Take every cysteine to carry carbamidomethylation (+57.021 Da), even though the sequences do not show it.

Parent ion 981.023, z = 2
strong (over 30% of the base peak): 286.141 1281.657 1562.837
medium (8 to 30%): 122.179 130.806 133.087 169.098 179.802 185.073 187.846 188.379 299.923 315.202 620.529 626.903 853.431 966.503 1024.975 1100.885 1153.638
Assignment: GLDLPALDTVINYNFPAK (very likely)
Calculated monoisotopic mass: 1960.0306 Da | Explained intensity: 56% | Cleavages seen: 6 of 17 | Precursor neutral mass: 1960.031 Da
Peak identities: 169.098 = internal PA, 286.141 = b3, 315.202 = y3, 853.431 = y7, 966.503 = y8, 1281.657 = y11, 1562.837 = y14

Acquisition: Species in the dataset: Spodoptera frugiperda and Trichoplusia ni. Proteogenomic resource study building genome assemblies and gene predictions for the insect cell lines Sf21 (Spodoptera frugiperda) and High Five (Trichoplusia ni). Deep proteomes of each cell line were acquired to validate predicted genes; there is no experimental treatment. Recorded for this sample: strain: High Five; material: cells; extract: tryptic peptides, high pH reversed-phase prefractionated; method: MaxQuant Andromeda peak list, HCD FTMS. Digestion was done with trypsin. Note that fragments of known charge are reported as if singly charged.